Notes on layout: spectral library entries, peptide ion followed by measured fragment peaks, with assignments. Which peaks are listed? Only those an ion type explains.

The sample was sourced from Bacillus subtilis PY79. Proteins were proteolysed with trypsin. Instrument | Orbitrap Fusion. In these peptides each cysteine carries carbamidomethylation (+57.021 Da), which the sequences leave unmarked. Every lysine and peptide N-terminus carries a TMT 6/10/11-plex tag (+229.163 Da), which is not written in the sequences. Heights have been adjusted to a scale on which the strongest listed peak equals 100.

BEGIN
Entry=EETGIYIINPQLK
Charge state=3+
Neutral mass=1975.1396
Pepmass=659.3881
136.076; 39 "immonium Y",
226.119; 11 "internal PQ",
230.171; 84 "whole tag",
349.227; 4 "y4-NH3++",
357.741; 9 "y4++",
359.214; 5 "b1",
376.277; 64 "y1",
488.257; 6 "b2",
489.362; 41 "y2",
589.305; 6 "b3",
600.395; 11 "y3-NH3",
617.421; 15 "y3",
646.327; 47 "b4",
714.474; 57 "y4",
731.416; 26 "a5",
759.412; 98 "b5",
828.516; 12 "y5",
894.481; 16 "a6",
922.475; 100 "b6",
1007.563; 4 "a7",
1035.559; 28 "b7"
END
Certainty: 99%

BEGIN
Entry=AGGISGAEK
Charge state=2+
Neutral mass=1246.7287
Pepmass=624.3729
230.171; 100 "whole tag",
273.213; 18 "a1",
301.208; 20 "b1",
358.230; 12 "b2",
376.277; 36 "y1",
387.257; 5 "a3",
415.252; 31 "b3",
500.341; 26 "a4",
505.320; 15 "y2",
528.336; 23 "b4",
576.357; 8 "y3",
587.374; 5 "a5",
615.369; 24 "b5",
633.379; 21 "y4",
672.391; 16 "b6",
702.401; 3 "y5-H2O",
715.433; 10 "a7",
720.411; 41 "y5",
743.428; 20 "b7",
833.495; 7 "y6",
844.475; 8 "a8",
872.470; 24 "b8",
947.538; 39 "y8"
END
Certainty: 99%

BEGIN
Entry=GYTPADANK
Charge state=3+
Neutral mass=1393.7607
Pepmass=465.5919
136.076; 8 "immonium Y",
230.171; 46 "whole tag",
376.277; 22 "y1",
450.256; 14 "b2",
490.320; 13 "y2",
523.309; 8 "a3",
533.293; 8 "b3-H2O",
551.305; 28 "b3",
719.401; 20 "b5",
834.429; 100 "b6"
END
Certainty: 90%

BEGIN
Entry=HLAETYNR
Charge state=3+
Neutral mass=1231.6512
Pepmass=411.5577
102.055; 3 "immonium E",
110.071; 34 "immonium H",
112.087; 2 "immonium R-NH3",
136.076; 16 "immonium Y",
158.093; 5 "y1-NH3",
173.092; 2 "internal AE-CO",
175.119; 16 "y1",
184.118; 10 "b1++",
201.087; 3 "internal AE",
230.171; 58 "whole tag",
237.124; 6 "internal TY-CO",
265.119; 2 "internal TY",
272.136; 11 "y2-NH3",
278.114; 3 "internal YN",
289.163; 6 "y2",
339.235; 46 "a1",
367.230; 100 "b1",
435.200; 4 "y3-NH3",
452.226; 12 "y3",
452.320; 3 "a2",
480.315; 23 "b2",
551.352; 6 "b3",
553.275; 20 "y4",
664.308; 10 "y5-H2O",
682.318; 15 "y5",
735.346; 2 "y6-H2O",
753.355; 11 "y6"
END
Certainty: 99%

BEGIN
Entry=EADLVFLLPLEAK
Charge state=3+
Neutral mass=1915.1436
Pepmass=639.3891
102.055; 2 "immonium E",
120.081; 31 "immonium F",
183.150; 17 "internal LP-CO",
201.124; 2 "internal DL-CO",
211.145; 9 "internal LP",
229.119; 2 "internal DL",
230.171; 16 "whole tag",
243.135; 2 "internal LE",
300.156; 2 "internal ADL",
340.188; 4 "internal PLE",
359.214; 3 "b1",
376.277; 23 "y1",
430.251; 2 "b2",
447.315; 28 "y2",
545.279; 27 "b3",
558.347; 4 "y3-H2O",
576.357; 34 "y3",
658.363; 50 "b4",
689.441; 20 "y4",
729.437; 8 "a5",
757.432; 100 "b5",
768.483; 2 "y5-H2O",
786.495; 81 "y5",
876.506; 9 "a6",
899.579; 4 "y6",
904.500; 82 "b6",
989.589; 3 "a7",
1017.584; 22 "b7",
1130.667; 3 "b8"
END
Certainty: 99%